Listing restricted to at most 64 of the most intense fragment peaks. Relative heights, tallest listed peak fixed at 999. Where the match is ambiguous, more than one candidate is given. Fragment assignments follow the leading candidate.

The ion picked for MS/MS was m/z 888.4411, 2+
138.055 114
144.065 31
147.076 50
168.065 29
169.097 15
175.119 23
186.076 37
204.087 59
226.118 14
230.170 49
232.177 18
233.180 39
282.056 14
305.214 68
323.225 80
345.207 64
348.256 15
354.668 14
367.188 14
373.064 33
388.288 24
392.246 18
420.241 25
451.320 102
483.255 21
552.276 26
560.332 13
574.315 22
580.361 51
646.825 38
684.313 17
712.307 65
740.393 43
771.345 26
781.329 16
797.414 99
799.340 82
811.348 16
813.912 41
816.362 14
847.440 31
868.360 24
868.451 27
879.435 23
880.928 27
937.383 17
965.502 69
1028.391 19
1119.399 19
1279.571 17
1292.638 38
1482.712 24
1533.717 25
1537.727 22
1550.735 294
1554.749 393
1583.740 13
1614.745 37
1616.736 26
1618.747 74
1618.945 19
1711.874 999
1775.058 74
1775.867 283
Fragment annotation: no assignments
Top hit: unknown
Measured neutral mass: 1774.868 Da

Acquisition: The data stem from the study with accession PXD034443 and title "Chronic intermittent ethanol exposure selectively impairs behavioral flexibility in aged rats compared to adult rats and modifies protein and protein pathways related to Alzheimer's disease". The sample comes from Rattus norvegicus. Sample details: material: hippocampus; time: aged (70 weeks old at start); tmt mix: ethanol gavage and water gavage rats; fraction: 17. Proteins were digested with trypsin. Mass spectrometer: Q Exactive HF.